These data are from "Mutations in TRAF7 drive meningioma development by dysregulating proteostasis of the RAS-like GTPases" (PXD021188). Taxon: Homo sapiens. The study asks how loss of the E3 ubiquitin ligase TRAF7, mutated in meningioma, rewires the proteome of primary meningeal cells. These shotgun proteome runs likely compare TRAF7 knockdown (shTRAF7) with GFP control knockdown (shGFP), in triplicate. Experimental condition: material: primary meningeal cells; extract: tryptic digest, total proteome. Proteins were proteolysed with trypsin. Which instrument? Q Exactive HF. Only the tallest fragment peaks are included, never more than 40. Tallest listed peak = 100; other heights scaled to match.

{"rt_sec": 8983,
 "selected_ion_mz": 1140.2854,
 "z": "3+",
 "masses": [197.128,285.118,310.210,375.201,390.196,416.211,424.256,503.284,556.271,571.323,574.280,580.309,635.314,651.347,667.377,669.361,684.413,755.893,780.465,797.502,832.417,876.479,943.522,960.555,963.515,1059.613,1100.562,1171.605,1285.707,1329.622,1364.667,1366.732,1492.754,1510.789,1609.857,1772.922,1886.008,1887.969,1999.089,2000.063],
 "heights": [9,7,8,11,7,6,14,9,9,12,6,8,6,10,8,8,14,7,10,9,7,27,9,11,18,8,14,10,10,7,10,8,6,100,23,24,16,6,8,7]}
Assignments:
197.13	internal PV
310.21	internal PVL
375.20	internal LNF
390.20	y_3
416.21	b_5
424.26	internal PVLN
503.28	y_4
556.27	b_7-H2O
571.32	internal PVLNF
574.28	b_7
635.31	internal PELAHS
669.36	b_8-H2O
755.89	y_13²⁺
832.42	b_9-H2O
876.48	y_7
943.52	y_16²⁺
963.52	y_8
1100.56	y_9
1171.61	y_10
1366.73	y_23²⁺
1492.75	y_13-H2O
1510.79	y_13
1609.86	y_14
1772.92	y_15
1886.01	y_16
1999.09	y_17
Possible sequences:
1. LGSSAASLYPVLNFLLYVPELAHSPLYIQDK | probable
Molecular formula: C162H248N36O45
Precursor mass error: +3.5 ppm
Share of listed intensity explained: 76%
Protein match: GPI-anchor transamidase component PIGS (PIGS, Q96S52)
Observed mass: 3417.834 Da